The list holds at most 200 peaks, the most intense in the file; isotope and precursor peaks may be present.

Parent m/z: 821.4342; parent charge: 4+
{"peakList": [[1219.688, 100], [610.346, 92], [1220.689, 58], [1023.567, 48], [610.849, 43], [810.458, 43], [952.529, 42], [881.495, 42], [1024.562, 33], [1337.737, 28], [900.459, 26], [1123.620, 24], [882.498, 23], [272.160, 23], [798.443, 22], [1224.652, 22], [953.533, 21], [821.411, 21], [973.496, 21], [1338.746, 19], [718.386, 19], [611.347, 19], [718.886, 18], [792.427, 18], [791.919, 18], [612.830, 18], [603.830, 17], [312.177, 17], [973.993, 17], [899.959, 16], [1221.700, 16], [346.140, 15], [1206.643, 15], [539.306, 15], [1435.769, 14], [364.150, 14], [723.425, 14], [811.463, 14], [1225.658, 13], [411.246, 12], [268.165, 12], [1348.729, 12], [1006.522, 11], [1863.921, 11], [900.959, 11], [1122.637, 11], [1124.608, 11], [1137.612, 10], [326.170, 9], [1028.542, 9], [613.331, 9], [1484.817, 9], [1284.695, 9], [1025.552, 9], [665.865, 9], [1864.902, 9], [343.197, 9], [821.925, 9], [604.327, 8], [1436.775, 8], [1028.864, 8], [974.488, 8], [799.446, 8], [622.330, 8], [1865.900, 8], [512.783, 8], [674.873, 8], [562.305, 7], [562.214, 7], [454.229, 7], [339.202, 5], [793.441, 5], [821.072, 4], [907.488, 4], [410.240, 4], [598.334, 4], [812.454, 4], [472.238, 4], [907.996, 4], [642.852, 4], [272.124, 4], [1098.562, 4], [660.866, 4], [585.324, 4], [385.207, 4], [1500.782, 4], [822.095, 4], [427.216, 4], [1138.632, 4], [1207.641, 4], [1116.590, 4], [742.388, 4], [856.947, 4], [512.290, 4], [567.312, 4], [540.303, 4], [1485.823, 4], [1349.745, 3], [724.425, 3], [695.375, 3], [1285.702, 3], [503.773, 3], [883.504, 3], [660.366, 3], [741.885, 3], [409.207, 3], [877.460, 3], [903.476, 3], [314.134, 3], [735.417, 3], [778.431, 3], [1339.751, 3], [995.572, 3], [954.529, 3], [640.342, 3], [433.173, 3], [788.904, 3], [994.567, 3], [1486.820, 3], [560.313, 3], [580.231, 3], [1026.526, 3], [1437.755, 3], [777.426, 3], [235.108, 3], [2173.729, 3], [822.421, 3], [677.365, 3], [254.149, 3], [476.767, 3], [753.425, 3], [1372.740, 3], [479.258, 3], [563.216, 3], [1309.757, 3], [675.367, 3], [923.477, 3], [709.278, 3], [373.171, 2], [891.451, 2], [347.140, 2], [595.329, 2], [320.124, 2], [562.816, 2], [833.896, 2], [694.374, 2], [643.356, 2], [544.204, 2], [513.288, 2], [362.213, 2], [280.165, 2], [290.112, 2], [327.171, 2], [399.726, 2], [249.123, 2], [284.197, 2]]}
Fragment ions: y(2) = 312.177 | y(3) = 411.246 | y(4) = 539.306 | y(5) = 610.346 | y(6) = 723.425 | y(6)(2+) = 362.213 | y(7) = 810.458 | y(8) = 881.495 | y(9) = 952.529 | y(9)(2+) = 476.767 | y(10) = 1023.567 | y(10)(2+) = 512.290 | y(11) = 1122.637 | y(12) = 1219.688 | y(13) = 1348.729 | y(13)(2+) = 674.873 | y(14) = 1435.769 | y(14)(2+) = 718.386 | y(14)(3+) = 479.258 | y(15)(2+) = 791.919 | y(17)(2+) = 899.959 | y(18)(2+) = 973.496 | b(3) = 272.160 | b(4) = 343.197 | b(5) = 472.238 | b(6) = 585.324 | b(8) = 798.443 | b(8)(2+) = 399.726 | b(10) = 994.567 | b(11) = 1123.620 | b(11)(2+) = 562.305 | b(12) = 1224.652 | b(12)(2+) = 612.830 | b(13) = 1337.737 | b(14) = 1484.817 | y(7)-NH3 = 793.441 | y(10)-NH3(2+) = 503.773 | y(13)-H2O(2+) = 665.865 | y(17)-NH3(2+) = 891.451 | b(3)-H2O = 254.149 | b(5)-H2O = 454.229 | b(6)-H2O = 567.312 | b(12)-H2O = 1206.643 | b(12)-H2O(2+) = 603.830 | b(13)-H2O(2+) = 660.366 | b(13)-NH3(2+) = 660.866 | b(15)-H2O(2+) = 777.426 | internal FS = 235.108 | internal PVA = 268.165 | internal AAE = 272.124 | internal SEP = 314.134 | internal PVE = 326.170 | internal PVAA = 339.202 | internal FSE-H2O = 346.140 | internal FSE = 364.150 | internal AAEL = 385.207 | internal PVAAA = 410.240 | internal PVET = 427.216 | internal PVETL = 540.303 | internal PVE iso1 = 327.171 | b(12)-H2O(2+) iso1 = 604.327 | y(5) iso1 = 611.347 | b(12)(2+) iso1 = 613.331 | y(14)(2+) iso1 = 718.886 | y(6) iso1 = 724.425 | y(15)(2+) iso1 = 792.427 | b(8) iso1 = 799.446 | y(7) iso1 = 811.463 | y(8) iso1 = 882.498 | y(8) iso2 = 883.504 | y(17)(2+) iso1 = 900.459 | y(17)(2+) iso2 = 900.959 | y(9) iso1 = 953.533 | y(9) iso2 = 954.529 | y(18)(2+) iso1 = 973.993 | y(18)(2+) iso2 = 974.488 | b(10) iso1 = 995.572 | y(10) iso1 = 1024.562 | b(12)-H2O iso1 = 1207.641 | y(12) iso1 = 1220.689 | y(12) iso2 = 1221.700 | b(12) iso1 = 1225.658 | b(13) iso1 = 1338.746 | b(13) iso2 = 1339.751 | y(14) iso1 = 1436.775 | b(14) iso1 = 1485.823 | b(14) iso2 = 1486.820
Possible sequences:
1. TVAAELGRPVETLFSEFSEPVAAASIAQVHR [very strong, 99%]
Modifications: none
Formula: C146H232N40O46
Precursor error: +1.0 ppm
Matched intensity: 78%
Bonds covered: 24 of 30
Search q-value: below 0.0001
Species: Paracoccus denitrificans
Neutral mass: 3281.708 Da
Order not shown by the fragments: T1-A3, G7-R8, P9-V10, S15-E16, H30-R31

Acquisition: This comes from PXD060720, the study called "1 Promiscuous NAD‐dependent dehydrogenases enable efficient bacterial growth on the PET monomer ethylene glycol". Organism(s): Paracoccus denitrificans SD1. The study asks which enzymes let Paracoccus denitrificans grow on the PET monomer ethylene glycol. Label-free whole-cell proteomics compared cells grown on ethylene glycol with cells grown on glyoxylate, and also profiled laboratory-evolved strains grown on ethylene glycol. Sample conditions: material: cells. Digestion protease: trypsin. Fragment spectra were generated by HCD and measured on Orbitrap Exploris 480.